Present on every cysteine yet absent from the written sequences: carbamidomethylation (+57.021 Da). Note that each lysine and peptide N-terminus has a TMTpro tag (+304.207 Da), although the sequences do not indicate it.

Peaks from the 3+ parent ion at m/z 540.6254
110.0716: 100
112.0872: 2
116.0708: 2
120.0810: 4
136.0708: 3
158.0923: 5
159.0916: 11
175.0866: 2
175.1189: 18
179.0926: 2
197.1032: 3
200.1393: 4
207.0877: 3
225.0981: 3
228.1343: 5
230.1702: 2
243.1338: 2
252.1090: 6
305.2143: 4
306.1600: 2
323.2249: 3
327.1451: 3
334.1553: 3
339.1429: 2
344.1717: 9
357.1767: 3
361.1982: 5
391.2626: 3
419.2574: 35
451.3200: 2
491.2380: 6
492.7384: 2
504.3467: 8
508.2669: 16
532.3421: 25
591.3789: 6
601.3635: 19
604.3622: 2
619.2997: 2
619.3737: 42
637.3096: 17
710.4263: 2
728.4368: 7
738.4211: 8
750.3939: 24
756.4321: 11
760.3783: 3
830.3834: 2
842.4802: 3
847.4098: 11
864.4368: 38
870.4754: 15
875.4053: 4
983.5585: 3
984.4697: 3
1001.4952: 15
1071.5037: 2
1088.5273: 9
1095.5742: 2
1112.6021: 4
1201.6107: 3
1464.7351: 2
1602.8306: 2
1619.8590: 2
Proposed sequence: NLSHNLEFWR, 0.99
Modified residues: only the fixed ones | Chemical formula: C68[13C]7H111N19[15N]2O19 | Calculated mass: 1618.8541 Da | Matched intensity: 94% | Cleavages seen: 9 of 9 | From protein: GDP-L-fucose synthase (TSTA3, A0A9F2RDT7) | Observed mass: 1618.854 Da
Explained peaks:
175.1189  y1
361.1982  y2
508.2669  y3
637.3096  y4
750.3939  y5
864.4368  y6
1001.4952  y7
1088.5273  y8
1201.6107  y9
419.2574  b1
532.3421  b2
619.3737  b3
756.4321  b4
870.4754  b5
983.5585  b6
1112.6021  b7
158.0923  y1-NH3
344.1717  y2-NH3
491.2380  y3-NH3
619.2997  y4-H2O
847.4098  y6-NH3
984.4697  y7-NH3
492.7384  y7-NH3++
1071.5037  y8-NH3
601.3635  b3-H2O
738.4211  b4-H2O
1095.5742  b7-NH3
391.2626  a1
504.3467  a2
591.3789  a3
728.4368  a4
842.4802  a5
1619.8590  prec
197.1032  internal SH-CO
200.1393  internal NL-CO
207.0877  internal SH-H2O
225.0981  internal SH
228.1343  internal NL
243.1338  internal LE
252.1090  internal HN
306.1600  internal FW-CO
334.1553  internal FW
339.1429  internal SHN
357.1767  internal NLE
110.0716  Imm-H
112.0872  Imm-R-NH3
120.0810  Imm-F
159.0916  Imm-W
305.2143  intact tag

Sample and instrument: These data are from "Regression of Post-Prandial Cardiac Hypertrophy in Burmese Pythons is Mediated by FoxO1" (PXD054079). Species: Python bivittatus. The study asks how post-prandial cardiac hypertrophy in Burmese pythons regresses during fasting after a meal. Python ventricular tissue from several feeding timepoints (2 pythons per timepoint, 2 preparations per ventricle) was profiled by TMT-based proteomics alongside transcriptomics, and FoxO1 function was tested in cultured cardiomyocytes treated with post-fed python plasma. Sample details: material: heart ventricle tissue; mixed: pooled feeding timepoints (TMT multiplex). Proteins were subjected to digestion with trypsin. MS instrument: Q Exactive HF-X. Note that fragments of known charge are reported as if singly charged.